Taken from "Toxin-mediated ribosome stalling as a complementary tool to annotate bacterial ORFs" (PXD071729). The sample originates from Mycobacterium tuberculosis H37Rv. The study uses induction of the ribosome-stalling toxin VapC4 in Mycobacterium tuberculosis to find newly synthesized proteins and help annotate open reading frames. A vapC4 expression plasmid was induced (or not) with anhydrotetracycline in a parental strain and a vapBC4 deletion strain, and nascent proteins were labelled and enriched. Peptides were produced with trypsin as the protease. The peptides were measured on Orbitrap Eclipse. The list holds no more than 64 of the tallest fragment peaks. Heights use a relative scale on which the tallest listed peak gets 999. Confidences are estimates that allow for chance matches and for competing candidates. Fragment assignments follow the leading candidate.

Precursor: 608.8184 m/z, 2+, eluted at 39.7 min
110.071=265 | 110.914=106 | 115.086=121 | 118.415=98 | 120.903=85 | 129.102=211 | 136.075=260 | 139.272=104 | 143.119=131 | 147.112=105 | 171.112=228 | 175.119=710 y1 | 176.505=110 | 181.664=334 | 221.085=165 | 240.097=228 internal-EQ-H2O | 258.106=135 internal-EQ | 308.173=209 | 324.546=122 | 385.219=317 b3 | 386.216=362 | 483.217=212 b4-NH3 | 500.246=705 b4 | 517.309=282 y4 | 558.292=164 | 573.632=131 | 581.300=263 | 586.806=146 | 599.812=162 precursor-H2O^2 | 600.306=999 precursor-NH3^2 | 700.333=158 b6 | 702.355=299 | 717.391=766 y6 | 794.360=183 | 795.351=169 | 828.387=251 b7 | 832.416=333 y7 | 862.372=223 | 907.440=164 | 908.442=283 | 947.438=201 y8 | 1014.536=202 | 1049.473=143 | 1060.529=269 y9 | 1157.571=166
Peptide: RLDDAEQTLR, 99%
Mods: none
Chemical formula: C49H85N17O19
Calculated monoisotopic mass: 1215.6208 Da
Bond coverage: 7 of 9
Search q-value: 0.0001
Protein match: Uncharacterized GMC-type oxidoreductase Rv0492c (Rv0492c, P9WMV7)
Protein positions: 260-269
Organism: Mycobacterium tuberculosis
Precursor neutral mass: 1215.622 Da